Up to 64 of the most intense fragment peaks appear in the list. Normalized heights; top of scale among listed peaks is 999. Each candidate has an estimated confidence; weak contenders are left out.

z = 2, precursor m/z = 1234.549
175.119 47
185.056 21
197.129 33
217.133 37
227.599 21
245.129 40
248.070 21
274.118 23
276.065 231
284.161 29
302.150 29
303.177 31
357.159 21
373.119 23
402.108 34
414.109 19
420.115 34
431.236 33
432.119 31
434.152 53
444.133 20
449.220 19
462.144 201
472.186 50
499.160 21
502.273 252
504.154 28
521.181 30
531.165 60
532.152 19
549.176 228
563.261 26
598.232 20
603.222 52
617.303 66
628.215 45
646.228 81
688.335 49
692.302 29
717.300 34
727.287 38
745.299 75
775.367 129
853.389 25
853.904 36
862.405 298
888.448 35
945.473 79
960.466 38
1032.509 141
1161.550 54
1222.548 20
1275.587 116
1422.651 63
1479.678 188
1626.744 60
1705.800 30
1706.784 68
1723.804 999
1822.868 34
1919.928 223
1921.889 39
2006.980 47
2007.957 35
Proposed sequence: C[Carbamidomethyl]DWSPVPFGFNESGLSADAQQR
Certainty: very strong
Modifications: carbamidomethylation on C1 | Formula: C107H154N30O36S | Monoisotopic mass: 2467.0863 Da | Intensity explained: 88% | Source protein: OmpA family protein (MXAN_5152, Q1D218) | Position in protein: 143-164 | Protein's organism: Myxococcus xanthus | Precursor neutral mass: 2467.083 Da
Ion assignments:
175.119 47 y1
185.056 21 unknown
197.129 33 internal-PV
217.133 37 internal-PF-CO
227.599 21 unknown
245.129 40 internal-PF
248.070 21 a2
274.118 23 internal-WS
276.065 231 b2
284.161 29 internal-SPV
302.150 29 internal-PFG
303.177 31 y2
357.159 21 unknown
373.119 23 unknown
402.108 34 unknown
414.109 19 unknown
420.115 34 unknown
431.236 33 y3
432.119 31 unknown
434.152 53 a3
444.133 20 b3-H2O
449.220 19 internal-PFGF
462.144 201 b3
472.186 50 unknown
499.160 21 unknown
502.273 252 y4
504.154 28 unknown
521.181 30 a4
531.165 60 b4-H2O
532.152 19 unknown
549.176 228 b4
563.261 26 internal-PFGFN
598.232 20 unknown
603.222 52 unknown
617.303 66 y5
628.215 45 b5-H2O
646.228 81 b5
688.335 49 y6
692.302 29 internal-PFGFNE
717.300 34 a6
727.287 38 b6-H2O
745.299 75 b6
775.367 129 y7
853.389 25 unknown
853.904 36 unknown
862.405 298 y16^2
888.448 35 y8
945.473 79 y9
960.466 38 y18^2
1032.509 141 y10
1161.550 54 y11
1222.548 20 unknown
1275.587 116 y12
1422.651 63 y13
1479.678 188 y14
1626.744 60 y15
1705.800 30 y16-H2O
1706.784 68 y16-NH3
1723.804 999 y16
1822.868 34 y17
1919.928 223 y18
1921.889 39 unknown
2006.980 47 unknown
2007.957 35 unknown

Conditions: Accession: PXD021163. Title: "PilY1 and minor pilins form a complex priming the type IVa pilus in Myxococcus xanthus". This one is from Myxococcus xanthus DK 1622. Sample conditions: strain: DK1622 derivative. Peptides were produced with trypsin as the protease. Acquisition instrument: Q Exactive.